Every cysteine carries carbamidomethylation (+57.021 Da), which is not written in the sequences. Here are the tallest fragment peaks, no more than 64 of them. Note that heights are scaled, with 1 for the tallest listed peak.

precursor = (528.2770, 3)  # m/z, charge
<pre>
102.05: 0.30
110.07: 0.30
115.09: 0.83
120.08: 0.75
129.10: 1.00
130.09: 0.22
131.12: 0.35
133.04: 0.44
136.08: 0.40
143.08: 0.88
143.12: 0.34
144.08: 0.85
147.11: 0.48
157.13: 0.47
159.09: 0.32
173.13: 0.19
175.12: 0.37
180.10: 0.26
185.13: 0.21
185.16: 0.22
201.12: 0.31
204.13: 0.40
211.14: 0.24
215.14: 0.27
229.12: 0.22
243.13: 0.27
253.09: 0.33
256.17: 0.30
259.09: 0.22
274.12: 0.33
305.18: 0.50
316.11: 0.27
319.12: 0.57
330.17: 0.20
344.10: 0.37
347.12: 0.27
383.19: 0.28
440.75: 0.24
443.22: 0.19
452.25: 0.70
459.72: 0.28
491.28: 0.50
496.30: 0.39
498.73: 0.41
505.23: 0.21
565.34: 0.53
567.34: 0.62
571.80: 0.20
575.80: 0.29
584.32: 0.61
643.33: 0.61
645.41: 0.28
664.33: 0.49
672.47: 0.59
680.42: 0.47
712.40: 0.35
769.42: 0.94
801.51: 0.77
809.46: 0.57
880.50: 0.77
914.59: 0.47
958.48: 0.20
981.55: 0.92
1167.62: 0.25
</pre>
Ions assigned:
| m/z | ion |
|---|---|
| 102.05 | imm(E) |
| 110.07 | imm(H) |
| 115.09 | a2 |
| 133.04 | imm(C(cam)) |
| 143.08 | b2 |
| 159.09 | imm(W) |
| 175.12 | y1 |
| 256.17 | b3 |
| 440.75 | y8++ |
| 443.22 | y11+++ |
| 491.28 | y9++ |
| 496.30 | y4 |
| 567.34 | y5 |
| 575.80 | y10-NH3++ |
| 584.32 | y10++ |
| 664.33 | y11++ |
| 680.42 | y6 |
| 809.46 | y7 |
| 880.50 | y8 |
| 981.55 | y9 |
| 1167.62 | y10 |
Possible peptides:
#1 AALCWTAEIAHLAR: 0.99
Monoisotopic mass: 1581.8086 Da | Precursor error: +0.4 ppm | Observed mass: 1581.809 Da | Order taken from the database: H11-A13

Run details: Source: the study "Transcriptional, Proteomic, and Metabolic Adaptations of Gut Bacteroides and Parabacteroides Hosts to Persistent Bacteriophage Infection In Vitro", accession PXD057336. The digest was prepared with trypsin. Precursors were fragmented using HCD; instrument: Orbitrap Exploris 480.